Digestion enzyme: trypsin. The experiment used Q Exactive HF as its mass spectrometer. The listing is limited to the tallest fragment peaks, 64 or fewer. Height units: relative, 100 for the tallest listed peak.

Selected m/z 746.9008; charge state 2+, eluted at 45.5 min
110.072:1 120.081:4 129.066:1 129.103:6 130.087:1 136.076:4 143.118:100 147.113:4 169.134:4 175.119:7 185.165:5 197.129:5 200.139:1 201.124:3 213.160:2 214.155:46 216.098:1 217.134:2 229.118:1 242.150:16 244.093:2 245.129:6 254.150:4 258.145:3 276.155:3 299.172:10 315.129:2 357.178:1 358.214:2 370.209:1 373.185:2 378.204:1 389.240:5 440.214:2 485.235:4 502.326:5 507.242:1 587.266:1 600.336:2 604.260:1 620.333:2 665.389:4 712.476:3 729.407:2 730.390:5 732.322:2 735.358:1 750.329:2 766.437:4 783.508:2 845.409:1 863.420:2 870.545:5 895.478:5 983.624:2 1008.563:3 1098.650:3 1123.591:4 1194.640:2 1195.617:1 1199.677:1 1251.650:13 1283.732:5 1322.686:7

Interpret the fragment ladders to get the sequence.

Precursor m/z 746.9008 at 2+ works out to 1491.787 Da neutral mass.

y series, reading in from the C-terminus, initial value water plus a proton (19.018):
y1 147.113: +128.095 = K
y2 276.155: +129.042 = E
y3 389.240: +113.085 = L/I
y4 502.326: +113.086 = L/I
y5 665.389: +163.063 = Y
y6 766.437: +101.048 = T
y7 895.478: +129.041 = E
y8 1008.563: +113.085 = L/I
y9 1123.591: +115.028 = D
y? 1251.650: +128.059 = possibly Q, or A + G (order not shown)
y? 1322.686: +71.036 = A
The gap from the last y ion to the whole peptide (MH+) is 170.11, which corresponds to L/I with the terminal +57.02

Starting from a proton (1.007), the b series reads from the N-terminus:
b2 242.150: +241.143 = possibly L/I + Q (order not shown)
b3 299.172: +57.022 = G
b4 370.209: +71.037 = A
b5 485.235: +115.026 = D

The peptide comes out as [Carbamidomethyl]-LAGADIETYLLEK, calculated mass 1491.782 Da. The masses do not tell L from I, so that choice is not read from the ladders.

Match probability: 0.85
Ions assigned: {"129.07": "int. AG", "129.10": "y1-H2O", "130.09": "y1-NH3", "136.08": "Y immonium", "143.12": "a1", "147.11": "y1", "201.12": "int. DI-CO", "214.16": "a2", "229.12": "int. DI", "242.15": "b2", "244.09": "int. GAD", "258.15": "y2-H2O", "276.16": "y2", "299.17": "b3", "315.13": "int. AGAD", "357.18": "int. GADI", "370.21": "b4", "378.20": "int. TYL", "389.24": "y3", "485.24": "b5", "502.33": "y4", "507.24": "int. IETY", "665.39": "y5", "766.44": "y6", "895.48": "y7", "1008.56": "y8", "1123.59": "y9", "1251.65": "y11", "1322.69": "y12"}